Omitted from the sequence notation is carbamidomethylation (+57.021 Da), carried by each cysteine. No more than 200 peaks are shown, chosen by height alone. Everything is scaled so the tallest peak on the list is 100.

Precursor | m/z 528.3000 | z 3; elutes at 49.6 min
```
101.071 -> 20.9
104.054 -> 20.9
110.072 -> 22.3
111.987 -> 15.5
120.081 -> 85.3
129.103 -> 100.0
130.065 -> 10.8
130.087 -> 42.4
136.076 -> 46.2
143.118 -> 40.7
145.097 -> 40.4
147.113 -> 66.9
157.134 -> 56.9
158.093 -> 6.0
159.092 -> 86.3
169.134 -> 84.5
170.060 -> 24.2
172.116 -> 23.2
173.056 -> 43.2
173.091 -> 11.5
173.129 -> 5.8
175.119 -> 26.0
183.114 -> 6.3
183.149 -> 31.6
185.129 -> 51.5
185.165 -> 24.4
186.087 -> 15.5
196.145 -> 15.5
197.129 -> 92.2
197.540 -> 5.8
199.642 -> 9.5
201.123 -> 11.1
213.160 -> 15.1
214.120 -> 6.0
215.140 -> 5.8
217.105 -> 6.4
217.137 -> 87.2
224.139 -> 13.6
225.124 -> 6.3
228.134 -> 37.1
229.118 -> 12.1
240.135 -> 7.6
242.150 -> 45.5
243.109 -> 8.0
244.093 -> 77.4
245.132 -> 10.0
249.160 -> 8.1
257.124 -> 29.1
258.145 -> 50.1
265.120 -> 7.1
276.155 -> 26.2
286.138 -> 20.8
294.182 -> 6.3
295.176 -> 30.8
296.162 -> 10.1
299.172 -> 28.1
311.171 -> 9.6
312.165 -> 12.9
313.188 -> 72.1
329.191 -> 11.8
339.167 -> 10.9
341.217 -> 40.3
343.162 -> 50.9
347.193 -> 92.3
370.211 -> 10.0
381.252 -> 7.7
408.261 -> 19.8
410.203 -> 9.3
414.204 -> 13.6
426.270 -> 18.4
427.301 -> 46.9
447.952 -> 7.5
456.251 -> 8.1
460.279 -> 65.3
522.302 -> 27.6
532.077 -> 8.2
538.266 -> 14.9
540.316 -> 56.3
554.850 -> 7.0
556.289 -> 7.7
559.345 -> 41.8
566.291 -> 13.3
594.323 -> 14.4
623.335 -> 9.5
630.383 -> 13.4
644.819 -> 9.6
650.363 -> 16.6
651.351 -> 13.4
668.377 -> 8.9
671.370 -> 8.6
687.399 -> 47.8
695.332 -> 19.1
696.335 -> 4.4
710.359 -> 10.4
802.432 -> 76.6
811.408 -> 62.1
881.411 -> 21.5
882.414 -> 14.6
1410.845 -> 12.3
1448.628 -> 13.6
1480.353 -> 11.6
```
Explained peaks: 129.10 (y1-18); 347.19 (y3); 244.09 (int(DGA)); 802.43 (y8); 313.19 (b3); 147.11 (y1); 460.28 (y4); 540.32 (b5); 343.16 (int(GLDG)); 258.15 (y2-18); 687.40 (y7); 242.15 (b2); 130.09 (y1-17); 559.35 (y5); 341.22 (int(GAVI)); 228.13 (int(GAV)); 295.18 (b3-18); 299.17 (int(AIN)); 522.30 (p-18^3); 276.16 (y2); 101.07 (a1); 286.14 (int(GLD)); 408.26 (b4-18); 426.27 (b4); 650.36 (b7-18); 594.32 (b6-17); 224.14 (b2-18); 630.38 (y6); 651.35 (b7-17); 296.16 (b3-17); 370.21 (int(AINA)); 668.38 (b7); 671.37 (y14^2); 243.11 (int(NAG)); 225.12 (b2-17)
Candidates: {"QIAINAGLDGAVIAEK": "very strong, 99%"}
PTMs: none
Explained intensity: 46%
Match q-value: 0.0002
Source protein: Chaperonin GroEL (groEL, S5ZQ70)
Residues: 454-469
Measured neutral mass: 1581.878 Da

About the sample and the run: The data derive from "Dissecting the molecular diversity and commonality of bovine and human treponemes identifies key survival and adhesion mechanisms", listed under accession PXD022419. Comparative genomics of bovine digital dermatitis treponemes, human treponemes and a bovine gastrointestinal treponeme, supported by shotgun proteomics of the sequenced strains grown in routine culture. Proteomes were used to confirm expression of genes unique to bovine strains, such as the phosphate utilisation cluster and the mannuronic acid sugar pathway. Recorded for this sample: organism: Treponema pedis; material: cell pellet. Cleaved with trypsin. These spectra were measured on Q Exactive.